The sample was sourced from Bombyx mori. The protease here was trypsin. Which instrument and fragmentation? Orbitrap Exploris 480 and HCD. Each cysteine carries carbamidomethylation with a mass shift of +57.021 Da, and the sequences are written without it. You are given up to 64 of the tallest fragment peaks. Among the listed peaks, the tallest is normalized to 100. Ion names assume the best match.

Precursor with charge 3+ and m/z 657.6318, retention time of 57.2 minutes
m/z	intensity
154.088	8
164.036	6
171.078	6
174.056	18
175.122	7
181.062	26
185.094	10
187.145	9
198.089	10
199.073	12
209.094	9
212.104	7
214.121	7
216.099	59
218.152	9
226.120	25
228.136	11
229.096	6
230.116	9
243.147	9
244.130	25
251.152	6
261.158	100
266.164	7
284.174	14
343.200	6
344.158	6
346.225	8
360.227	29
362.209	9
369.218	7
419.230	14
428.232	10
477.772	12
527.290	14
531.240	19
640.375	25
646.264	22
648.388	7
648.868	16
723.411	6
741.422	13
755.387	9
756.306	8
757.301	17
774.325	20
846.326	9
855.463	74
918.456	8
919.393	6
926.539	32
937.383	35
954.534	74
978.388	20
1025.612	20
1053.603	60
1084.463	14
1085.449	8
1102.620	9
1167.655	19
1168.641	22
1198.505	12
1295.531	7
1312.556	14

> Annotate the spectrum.
216.099,b2
937.383,y7
646.264,y5
774.325,y6
531.240,y4
757.301,y6-NH3
1084.463,y8
284.174,y2
1312.556,y10
1198.505,y9
199.073,b2-NH3
198.089,b2-H2O
755.387,b7-H2O
756.306,y6-H2O
266.164,y2-H2O
1295.531,y10-NH3
344.158,b3
919.393,y7-H2O

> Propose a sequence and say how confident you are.
SQQTTLNNFYQDSCHK (99%)

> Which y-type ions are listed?
y2, y4, y5, y6, y7, y8, y9 and y10.

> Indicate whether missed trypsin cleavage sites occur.
Count: 0.